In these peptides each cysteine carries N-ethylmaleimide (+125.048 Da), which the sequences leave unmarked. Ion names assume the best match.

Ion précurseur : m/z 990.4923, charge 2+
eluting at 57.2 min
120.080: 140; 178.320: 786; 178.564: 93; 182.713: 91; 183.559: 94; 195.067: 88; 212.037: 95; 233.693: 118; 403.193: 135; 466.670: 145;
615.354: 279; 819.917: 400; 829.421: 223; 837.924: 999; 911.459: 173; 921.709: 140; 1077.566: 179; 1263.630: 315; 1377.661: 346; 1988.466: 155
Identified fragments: 615.354 y6 | 1077.566 y10 | 1263.630 y12 +GE | 1377.661 y13 +N | 837.924 y16^2 +PTV | 911.459 y17^2 +F | 403.193 b4 | 120.080 F immonium
Suggested sequence: TGFPTVNGETVFDGRPSAK
Match probability: 0.90
Formula: C87H134N24O29
Theoretical neutral mass: 1978.9749 Da
Bonds covered: 7 of 18

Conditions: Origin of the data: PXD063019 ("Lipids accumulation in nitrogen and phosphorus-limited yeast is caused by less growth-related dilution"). Species in the dataset: Yarrowia lipolytica and Rhodotorula toruloides. Conditions of this sample: strain: IFO0880; material: cells; method: label-free data-dependent acquisition, Orbitrap Fusion Lumos. The digest was prepared with trypsin. MS2 fragmentation method: HCD.